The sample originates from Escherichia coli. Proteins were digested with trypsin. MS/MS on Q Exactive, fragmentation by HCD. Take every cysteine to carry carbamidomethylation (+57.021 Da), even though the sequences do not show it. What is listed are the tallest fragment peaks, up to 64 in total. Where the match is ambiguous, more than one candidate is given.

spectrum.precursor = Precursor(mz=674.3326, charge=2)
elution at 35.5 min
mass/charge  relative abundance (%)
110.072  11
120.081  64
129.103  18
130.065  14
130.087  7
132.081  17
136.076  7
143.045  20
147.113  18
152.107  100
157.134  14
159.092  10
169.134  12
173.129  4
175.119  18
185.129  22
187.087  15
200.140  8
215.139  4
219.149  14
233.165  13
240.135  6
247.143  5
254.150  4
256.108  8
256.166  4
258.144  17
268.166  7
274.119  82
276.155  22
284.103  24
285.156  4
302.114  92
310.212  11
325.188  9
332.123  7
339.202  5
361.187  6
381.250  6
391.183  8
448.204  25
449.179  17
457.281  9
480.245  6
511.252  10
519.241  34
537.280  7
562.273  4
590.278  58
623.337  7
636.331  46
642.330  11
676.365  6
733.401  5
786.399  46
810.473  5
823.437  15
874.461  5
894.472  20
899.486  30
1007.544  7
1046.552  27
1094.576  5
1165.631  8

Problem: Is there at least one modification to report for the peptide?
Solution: Yes. Modification list: crotonylation on K5.

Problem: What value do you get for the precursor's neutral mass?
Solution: In daltons, 1346.651, from (m/z − 1.00728) × 2.

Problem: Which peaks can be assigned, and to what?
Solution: 147.11: y1, 276.16: y2, 391.18: y3, 448.20: y4, 519.24: y5, 590.28: y6, 786.40: y7, 899.49: y8, 1046.55: y9, 302.11: b2, 449.18: b3, 129.10: y1-H2O, 130.09: y1-NH3, 258.14: y2-H2O, 284.10: b2-H2O, 274.12: a2, 268.17: int(K[Crotonyl]A), 310.21: int(LK[Crotonyl]), 339.20: int(K[Crotonyl]AA), 381.25: int(LK[Crotonyl]A), 457.28: int(FLK[Crotonyl]), 120.08: F immonium, 159.09: W immonium

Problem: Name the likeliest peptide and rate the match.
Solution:
  DWFLK[Crotonyl]AAGDEK - very high

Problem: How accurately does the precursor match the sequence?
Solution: Against the calculated m/z of 674.3326, the error is 0.0 ppm.

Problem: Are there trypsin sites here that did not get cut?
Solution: There are none.